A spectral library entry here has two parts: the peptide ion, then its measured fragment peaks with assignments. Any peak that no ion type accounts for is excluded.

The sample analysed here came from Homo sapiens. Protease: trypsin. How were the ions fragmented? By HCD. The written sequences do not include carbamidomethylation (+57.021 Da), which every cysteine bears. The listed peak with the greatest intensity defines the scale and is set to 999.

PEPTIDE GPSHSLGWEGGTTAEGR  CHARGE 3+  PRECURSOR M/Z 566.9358
> [748.363, 999] (y8)
> [232.142, 727] (y2)
> [533.272, 625] (y5)
> [432.224, 599] (y4)
> [730.354, 550] (y8-H2O)
> [159.092, 488] (immonium W)
> [691.341, 345] (y7)
> [175.120, 217] (y1)
> [244.110, 208] (internal GW)
> [822.390, 202] (b8)
> [859.397, 202] (y9-H2O)
> [636.316, 201] (b7)
> [258.110, 198] (internal AEG)
> [361.184, 188] (y3)
> [110.072, 173] (immonium H)
> [804.376, 160] (b8-H2O)
> [634.318, 145] (y6)
> [216.115, 143] (internal GW-CO)
> [173.093, 82] (internal TA)
> [951.442, 81] (b9)
> [877.415, 78] (y9)
> [185.093, 77] (internal PS)
> [579.290, 76] (b6)
> [673.330, 73] (y7-H2O)
Confidence: 0.99

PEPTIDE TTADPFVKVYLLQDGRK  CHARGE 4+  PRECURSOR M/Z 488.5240
> [521.641, 999] (y13+++)
> [603.322, 682] (y5)
> [130.087, 586] (y1-NH3)
> [781.958, 501] (y13++)
> [175.108, 445] (a2)
> [475.267, 434] (y4)
> [716.405, 371] (y6)
> [360.236, 356] (y3)
> [203.103, 283] (b2)
> [245.129, 276] (internal PF)
> [659.897, 268] (y11++)
> [129.103, 246] (y1-H2O)
> [610.363, 243] (y10++)
> [992.554, 241] (y8)
> [733.433, 238] (y12++)
> [217.134, 230] (internal PF-CO)
> [586.297, 203] (y5-NH3)
> [145.098, 179] (internal TA-CO)
> [1091.624, 171] (y9)
> [829.490, 160] (y7)
> [185.093, 155] (b2-H2O)
> [136.076, 151] (immonium Y)
> [173.093, 138] (internal TA)
> [344.197, 138] (internal PFV)
> [159.077, 131] (internal AD-CO)
> [293.652, 117] (y5-NH3++)
> [546.315, 110] (y9++)
> [187.072, 110] (internal AD)
> [358.707, 105] (y6++)
> [559.985, 99] (y14+++)
> [120.081, 97] (immonium F)
> [288.120, 96] (internal TAD)
Confidence: 0.99

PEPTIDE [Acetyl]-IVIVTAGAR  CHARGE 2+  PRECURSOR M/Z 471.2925
> [687.415, 999] (y7)
> [128.107, 846] (a1)
> [227.176, 812] (a2)
> [255.170, 487] (b2)
> [574.331, 482] (y6)
> [475.262, 330] (y5)
> [175.119, 172] (y1)
> [786.483, 128] (y8)
> [286.151, 101] (y3-NH3)
> [374.215, 95] (y4)
> [185.165, 85] (internal VI-CO)
> [357.188, 81] (y4-NH3)
> [213.160, 72] (internal VI)
> [158.093, 71] (y1-NH3)
> [458.237, 62] (y5-NH3)
> [303.177, 44] (y3)
> [229.130, 41] (y2-NH3)
> [301.150, 41] (internal TAGA)
> [230.114, 38] (internal TAG)
> [368.255, 35] (b3)
> [669.400, 35] (y7-H2O)
> [237.160, 33] (b2-H2O)
> [670.393, 29] (y7-NH3)
> [557.302, 29] (y6-NH3)
> [556.321, 25] (y6-H2O)
> [201.124, 23] (internal VT)
> [314.208, 22] (internal IVT)
> [112.087, 21] (immonium R-NH3)
Confidence: 0.99

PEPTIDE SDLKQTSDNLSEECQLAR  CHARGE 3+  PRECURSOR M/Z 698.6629
> [992.443, 999] (y8)
> [776.368, 516] (y6)
> [905.411, 469] (y7)
> [647.327, 417] (y5)
> [989.448, 331] (b9)
> [246.155, 251] (y2)
> [175.118, 193] (y1)
> [101.071, 167] (immonium Q)
> [875.405, 159] (b8)
> [974.430, 135] (y8-H2O)
> [551.773, 126] (b10++)
> [203.066, 124] (b2)
> [487.297, 122] (y4)
> [217.082, 122] (internal SE)
> [359.240, 108] (y3)
> [102.055, 108] (immonium E)
> [673.349, 105] (b6)
> [495.229, 99] (b9++)
> [189.087, 82] (internal TS)
> [972.422, 75] (b9-NH3)
> [1105.517, 72] (y9)
> [316.150, 66] (b3)
Confidence: 0.99